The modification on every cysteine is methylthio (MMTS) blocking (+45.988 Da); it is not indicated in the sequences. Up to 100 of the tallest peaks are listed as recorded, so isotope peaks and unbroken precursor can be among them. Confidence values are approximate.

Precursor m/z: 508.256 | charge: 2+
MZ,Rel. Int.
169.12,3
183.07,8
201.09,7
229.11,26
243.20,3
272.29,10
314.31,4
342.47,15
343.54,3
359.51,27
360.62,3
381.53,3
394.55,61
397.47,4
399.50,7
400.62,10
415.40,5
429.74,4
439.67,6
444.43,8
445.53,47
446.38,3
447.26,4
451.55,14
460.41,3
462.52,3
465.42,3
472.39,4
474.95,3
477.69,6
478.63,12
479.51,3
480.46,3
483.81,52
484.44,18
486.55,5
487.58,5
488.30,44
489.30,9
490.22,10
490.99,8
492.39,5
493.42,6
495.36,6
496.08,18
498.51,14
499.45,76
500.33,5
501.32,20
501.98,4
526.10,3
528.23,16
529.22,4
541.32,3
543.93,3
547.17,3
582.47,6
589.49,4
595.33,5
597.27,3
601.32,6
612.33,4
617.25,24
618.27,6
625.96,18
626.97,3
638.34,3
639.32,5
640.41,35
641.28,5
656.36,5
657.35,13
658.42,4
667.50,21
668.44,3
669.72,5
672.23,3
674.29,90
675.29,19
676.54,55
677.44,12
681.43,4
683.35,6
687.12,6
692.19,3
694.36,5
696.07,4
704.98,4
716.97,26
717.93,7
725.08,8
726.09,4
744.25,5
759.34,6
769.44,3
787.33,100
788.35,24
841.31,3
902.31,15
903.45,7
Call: IDLGEESPR
How sure: secure, 99%
Could also be: -
Modifications: none
Chemical formula: C42H70N12O17
Bond coverage: 8 of 8
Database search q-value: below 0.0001
Taxon: Bemisia tabaci
Residues whose order the peaks leave open: none
Explained peaks: 201.09 a2, 229.11 b2, 272.29 y2, 394.55 y7^2+, 488.30 y4, 489.30 y4 13C, 499.45 precursor-H2O^2+, 528.23 b5, 529.22 b5 13C, 617.25 y5, 618.27 y5 13C, 639.32 b6-H2O, 656.36 y6-H2O, 657.35 b6, 658.42 b6 13C, 674.29 y6, 675.29 y6 13C, 744.25 b7, 769.44 y7-H2O, 787.33 y7, 788.35 y7 13C, 841.31 b8, 902.31 y8, 903.45 y8 13C

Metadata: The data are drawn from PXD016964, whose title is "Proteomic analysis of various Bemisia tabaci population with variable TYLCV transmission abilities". The sample material stems from Bemisia tabaci. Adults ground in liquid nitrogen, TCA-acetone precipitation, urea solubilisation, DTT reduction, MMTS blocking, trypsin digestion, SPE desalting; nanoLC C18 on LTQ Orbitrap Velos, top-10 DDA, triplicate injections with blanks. Recorded for this sample: material: whole adult insects; medium: cotton seedlings. Proteolytic enzyme: trypsin. MS used: LTQ Orbitrap Velos. Low-resolution MS/MS; allow 0.5 m/z on fragment masses.